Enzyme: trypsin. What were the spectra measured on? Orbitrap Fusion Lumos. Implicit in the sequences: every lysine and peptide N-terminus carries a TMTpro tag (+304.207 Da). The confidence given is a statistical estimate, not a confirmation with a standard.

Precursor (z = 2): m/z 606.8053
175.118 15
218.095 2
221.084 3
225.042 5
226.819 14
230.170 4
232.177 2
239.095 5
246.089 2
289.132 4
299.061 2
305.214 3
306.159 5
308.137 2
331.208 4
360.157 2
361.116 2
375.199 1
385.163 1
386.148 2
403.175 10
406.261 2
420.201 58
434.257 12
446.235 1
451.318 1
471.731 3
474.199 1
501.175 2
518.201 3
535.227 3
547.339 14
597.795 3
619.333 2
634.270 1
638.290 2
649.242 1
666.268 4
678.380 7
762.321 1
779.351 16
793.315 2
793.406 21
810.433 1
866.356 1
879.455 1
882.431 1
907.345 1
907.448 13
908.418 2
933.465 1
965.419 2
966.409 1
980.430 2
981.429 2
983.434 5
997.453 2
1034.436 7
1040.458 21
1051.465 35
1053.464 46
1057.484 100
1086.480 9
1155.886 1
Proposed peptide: ELMDNMR, 99%
Mods: only the fixed ones
Error: -0.2 ppm
Share of listed intensity explained: 40%
Bond coverage: 6 of 6
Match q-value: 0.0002
Measured neutral mass: 1211.596 Da
Order not fixed by the main ion series: none
Annotation: 175.118 = y1, 289.132 = y2-NH3, 305.214 = tag ion, 306.159 = y2, 360.157 = internal LMD, 361.116 = internal MDN, 403.175 = y3-NH3, 406.261 = a1, 420.201 = y3, 434.257 = b1, 474.199 = internal LMDN, 518.201 = y4-NH3, 535.227 = y4, 547.339 = b2, 597.795 = p-H2O++, 649.242 = y5-NH3, 666.268 = y5, 678.380 = b3, 762.321 = y6-NH3, 779.351 = y6, 793.406 = b4, 879.455 = a5, 907.448 = b5